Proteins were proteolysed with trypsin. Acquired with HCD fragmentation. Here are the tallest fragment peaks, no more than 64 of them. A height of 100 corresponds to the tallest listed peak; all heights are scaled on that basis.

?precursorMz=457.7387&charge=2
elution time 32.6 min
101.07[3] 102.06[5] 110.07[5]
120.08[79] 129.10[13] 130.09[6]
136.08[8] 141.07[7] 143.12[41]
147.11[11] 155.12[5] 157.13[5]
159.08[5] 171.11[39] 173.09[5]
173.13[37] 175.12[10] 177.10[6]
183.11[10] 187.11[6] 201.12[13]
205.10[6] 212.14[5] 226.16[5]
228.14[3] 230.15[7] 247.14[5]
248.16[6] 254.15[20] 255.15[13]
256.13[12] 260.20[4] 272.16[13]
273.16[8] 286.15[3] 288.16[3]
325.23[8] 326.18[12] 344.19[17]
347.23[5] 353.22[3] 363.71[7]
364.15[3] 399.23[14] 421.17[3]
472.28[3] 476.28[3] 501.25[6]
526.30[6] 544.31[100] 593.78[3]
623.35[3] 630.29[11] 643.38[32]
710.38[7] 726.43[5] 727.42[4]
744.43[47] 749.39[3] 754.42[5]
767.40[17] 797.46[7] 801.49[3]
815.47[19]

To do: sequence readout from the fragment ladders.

At charge 2+, a precursor m/z of 457.7387 gives a neutral mass of 913.463 Da.

y series from the C-terminal end, starting value H2O + H+ (19.018):
y1 147.11: +128.09 = K
y2 248.16: +101.05 = T
y3 347.23: +99.07 = V
y4 476.28: +129.05 = E
y5 623.35: +147.07 = F
y6 710.38: +87.03 = S
y7 767.40: +57.02 = G
Difference between MH+ and the last y ion: 147.07 = F

The matched peptide reads FGSFEVTK and has a calculated mass of 913.455 Da.

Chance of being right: 99%
Interpreted peaks:
m/z 120.08: immonium F
m/z 767.40: y7
m/z 129.10: y1-H2O
m/z 147.11: y1
m/z 710.38: y6
m/z 230.15: y2-H2O
m/z 130.09: y1-NH3
m/z 177.10: a2
m/z 205.10: b2
m/z 248.16: y2
m/z 102.06: immonium E
m/z 347.23: y3
m/z 421.17: internal-GSFE
m/z 749.39: y7-H2O
m/z 364.15: internal-SFE
m/z 623.35: y5
m/z 476.28: y4